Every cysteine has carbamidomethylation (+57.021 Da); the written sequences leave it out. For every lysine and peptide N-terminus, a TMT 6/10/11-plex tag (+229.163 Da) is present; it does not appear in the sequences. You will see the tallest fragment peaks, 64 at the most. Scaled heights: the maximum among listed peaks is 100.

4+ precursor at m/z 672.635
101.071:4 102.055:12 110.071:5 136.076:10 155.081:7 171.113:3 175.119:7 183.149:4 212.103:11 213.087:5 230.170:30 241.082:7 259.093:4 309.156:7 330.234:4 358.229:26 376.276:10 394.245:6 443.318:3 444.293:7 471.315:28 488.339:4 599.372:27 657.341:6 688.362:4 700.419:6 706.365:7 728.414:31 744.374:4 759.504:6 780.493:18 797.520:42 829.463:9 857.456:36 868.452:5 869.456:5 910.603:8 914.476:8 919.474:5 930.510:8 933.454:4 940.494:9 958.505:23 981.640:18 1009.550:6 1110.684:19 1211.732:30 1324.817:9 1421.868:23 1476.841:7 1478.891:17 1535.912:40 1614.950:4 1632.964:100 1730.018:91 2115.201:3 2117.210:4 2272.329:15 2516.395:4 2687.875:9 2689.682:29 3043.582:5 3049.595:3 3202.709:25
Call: QLQEETPPGGPLTEALPPARK
Probability correct: 0.99
Other possibilities: -
Modified residues: only the fixed ones | Elemental formula: C114[13C]8H201N29[15N]2O36 | Calculated monoisotopic mass: 2686.5060 Da | Bond coverage: 17 of 20 | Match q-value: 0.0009 | Organism: Homo sapiens
Ions assigned: 376.276 is y1 +K, 797.520 is y5, 910.603 is y6 +L, 981.640 is y7 +A, 1110.684 is y8 +E, 1211.732 is y9 +T, 1324.817 is y10 +L, 1421.868 is y11 +P, 1478.891 is y12 +G, 1535.912 is y13 +G, 1632.964 is y14 +P, 1730.018 is y15 +P, 358.229 is b1 +Q, 471.315 is b2 +L, 599.372 is b3 +Q, 728.414 is b4 +E, 857.456 is b5 +E, 958.505 is b6 +T, 780.493 is y5-NH3, 1614.950 is y14-H2O, 940.494 is b6-H2O, 330.234 is a1, 443.318 is a2, 700.419 is a4, 829.463 is a5, 930.510 is a6, 155.081 is int PG, 212.103 is int PGG, 241.082 is int EE-H2O, 259.093 is int EE, 309.156 is int PPGG, 101.071 is imm. Q, 102.055 is imm. E, 230.170 is tag ion

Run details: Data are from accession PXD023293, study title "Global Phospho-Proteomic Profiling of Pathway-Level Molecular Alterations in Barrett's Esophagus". Species of origin: Homo sapiens. Digest: trypsin. Mass spectrometer: Q Exactive HF-X. Multiply charged fragments may be listed at their singly charged m/z, since the data were charge-deconvoluted.